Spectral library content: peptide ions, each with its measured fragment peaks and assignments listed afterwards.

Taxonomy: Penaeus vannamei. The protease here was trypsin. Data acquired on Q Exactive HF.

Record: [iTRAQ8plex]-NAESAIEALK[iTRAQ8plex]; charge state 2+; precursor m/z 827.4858
102.06 10 imm. E
110.07 82
136.08 50
143.10 18
143.11 14
145.10 35
145.11 11
147.11 6
155.09 9
158.09 6
161.11 8
163.11 18
175.12 44
188.11 10
201.18 70
203.18 10
219.19 61
221.19 6
249.10 9
253.08 12
266.12 13
267.11 6
305.21 21 cleaved tag
404.27 6
419.25 37 b1
440.28 7
451.32 47 y1
462.30 9 a2
468.27 20
490.29 16 b2
499.23 7
525.30 14
535.24 9
564.40 13 y2
619.33 23 b3
635.44 14 y3
638.38 18
663.30 11
706.37 10 b4
732.33 100
750.46 7
764.48 11 y4
777.40 29 b5
801.44 10
818.97 11 p-NH3++
843.37 8
860.39 24
890.49 20 b6
916.47 36
997.44 17
1019.53 18 b7
1035.63 8 y7
1063.55 9
1090.57 23 b8
1126.49 7
1164.66 6 y8
1166.67 7
1192.58 21
1203.65 9 b9
1289.56 7
1349.76 43
1435.78 11
1484.69 9
1511.86 9
Est. probability: 99%

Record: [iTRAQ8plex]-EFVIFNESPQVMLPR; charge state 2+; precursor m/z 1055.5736
110.07 10
141.09 9
143.10 14
143.11 7
145.10 21
145.11 10
147.11 8
157.10 6 int. SP-CO
159.09 5
163.11 9
175.12 19 y1
185.09 5 int. SP
201.18 45
203.18 14
205.19 5
219.19 26
221.19 9
226.12 15 int. PQ
253.08 17
255.14 15 y2-NH3
272.17 24 y2
298.14 5
304.23 7
305.21 13
325.19 11 int. PQV
374.23 13
385.26 7 y3
406.26 9 a1
433.25 8
434.25 100 b1
451.31 7
462.21 6
486.29 5
516.30 7 y4
553.33 24 a2
569.31 5 int. PQVML
581.32 69 b2
587.34 5
637.39 13
652.40 19 a3
680.39 63 b3
688.38 5
793.47 27 b4
817.42 5
840.48 19 y7
927.51 28 y8
940.55 8 b5
954.49 5
1038.54 6 y9-H2O
1046.55 5 p-H2O++
1047.07 6 p-NH3++
1170.60 20 y10
1183.64 6 b7
1270.66 8 b8
1317.66 36 y11
1430.74 28 y12
1529.82 16 y13
1531.84 5
1676.87 22 y14
1805.94 25
1806.91 24
1808.95 6
1891.94 6
1968.04 7
Est. probability: 99%